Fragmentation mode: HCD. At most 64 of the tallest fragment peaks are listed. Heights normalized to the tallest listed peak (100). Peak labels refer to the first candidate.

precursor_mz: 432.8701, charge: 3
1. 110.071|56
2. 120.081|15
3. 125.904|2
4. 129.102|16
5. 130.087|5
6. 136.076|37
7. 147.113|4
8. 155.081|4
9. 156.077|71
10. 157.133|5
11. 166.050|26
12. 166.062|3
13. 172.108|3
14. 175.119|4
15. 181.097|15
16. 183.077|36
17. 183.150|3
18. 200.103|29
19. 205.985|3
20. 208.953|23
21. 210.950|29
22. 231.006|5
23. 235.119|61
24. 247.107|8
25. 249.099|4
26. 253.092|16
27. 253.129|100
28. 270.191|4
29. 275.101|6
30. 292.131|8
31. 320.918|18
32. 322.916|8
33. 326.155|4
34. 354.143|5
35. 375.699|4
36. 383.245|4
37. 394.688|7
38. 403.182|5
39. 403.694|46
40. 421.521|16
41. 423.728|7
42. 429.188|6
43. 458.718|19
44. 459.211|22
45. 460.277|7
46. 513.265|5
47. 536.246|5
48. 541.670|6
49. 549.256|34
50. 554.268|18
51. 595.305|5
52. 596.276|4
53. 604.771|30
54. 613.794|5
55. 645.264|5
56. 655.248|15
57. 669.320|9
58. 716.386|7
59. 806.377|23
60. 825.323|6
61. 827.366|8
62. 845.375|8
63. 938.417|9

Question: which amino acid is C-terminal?
Histidine [H].

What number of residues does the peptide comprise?
It has 11 residues.

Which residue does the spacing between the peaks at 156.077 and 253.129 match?
Difference 97.052, in line with proline (P) (residue mass 97.053).

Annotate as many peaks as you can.
156.077 y1 +H | 253.129 y2 +P | 669.320 y6 | 806.377 y7 +H | 403.694 y7++ | 549.256 y9++ +YQ | 200.103 b2 +AQ | 235.119 y2-H2O | 326.155 y6-H2O++ | 394.688 y7-H2O++ | 458.718 y8-H2O++ | 459.211 y8-NH3++ | 604.771 y10-NH3++ | 183.077 b2-NH3 | 172.108 a2 | 253.092 internal HD | 292.131 internal QY | 354.143 internal HDT | 429.188 internal YQH | 110.071 imm. H | 136.076 imm. Y

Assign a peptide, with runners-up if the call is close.
AQYQHDTSLPH (confidence 98%)

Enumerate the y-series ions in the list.
y1, y2, y6, y7 and y9.

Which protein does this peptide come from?
General transcription and DNA repair factor IIH helicase subunit XPD (ERCC2, P18074), residues 144 to 154.

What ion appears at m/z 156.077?
m/z 156.077 represents y1, namely the last residue (H), charge 1+.